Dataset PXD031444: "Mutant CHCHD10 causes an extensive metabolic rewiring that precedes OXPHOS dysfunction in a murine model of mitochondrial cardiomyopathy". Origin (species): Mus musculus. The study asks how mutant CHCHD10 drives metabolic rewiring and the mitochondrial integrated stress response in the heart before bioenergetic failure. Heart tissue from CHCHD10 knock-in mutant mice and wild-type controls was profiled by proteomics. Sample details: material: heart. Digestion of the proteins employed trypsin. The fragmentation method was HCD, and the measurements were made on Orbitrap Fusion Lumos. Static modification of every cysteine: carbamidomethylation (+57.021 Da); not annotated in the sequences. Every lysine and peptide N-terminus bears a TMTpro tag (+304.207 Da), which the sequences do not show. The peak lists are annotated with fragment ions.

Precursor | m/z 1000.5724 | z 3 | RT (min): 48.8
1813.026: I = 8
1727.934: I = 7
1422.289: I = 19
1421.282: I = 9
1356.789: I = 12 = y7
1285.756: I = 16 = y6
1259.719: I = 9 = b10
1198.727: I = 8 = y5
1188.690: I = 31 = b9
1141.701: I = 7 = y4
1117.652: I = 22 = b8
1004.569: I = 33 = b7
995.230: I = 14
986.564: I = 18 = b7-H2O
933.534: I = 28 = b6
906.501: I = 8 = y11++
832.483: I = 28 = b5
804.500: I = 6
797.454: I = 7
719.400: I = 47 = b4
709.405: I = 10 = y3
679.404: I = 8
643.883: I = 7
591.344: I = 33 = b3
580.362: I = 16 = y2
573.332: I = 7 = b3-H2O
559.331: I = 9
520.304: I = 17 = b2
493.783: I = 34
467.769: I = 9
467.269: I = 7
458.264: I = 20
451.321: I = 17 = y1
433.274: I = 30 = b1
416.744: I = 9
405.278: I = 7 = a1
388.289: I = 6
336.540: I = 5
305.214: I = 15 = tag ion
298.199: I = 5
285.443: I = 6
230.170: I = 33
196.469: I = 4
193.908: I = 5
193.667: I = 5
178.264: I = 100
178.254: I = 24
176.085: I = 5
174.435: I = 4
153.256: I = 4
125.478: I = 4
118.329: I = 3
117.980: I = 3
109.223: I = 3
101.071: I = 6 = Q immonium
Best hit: QSAQLTALAAQQQASGKEEK (99%)
Molecular formula: C110[13C]21H222N30[15N]6O42 | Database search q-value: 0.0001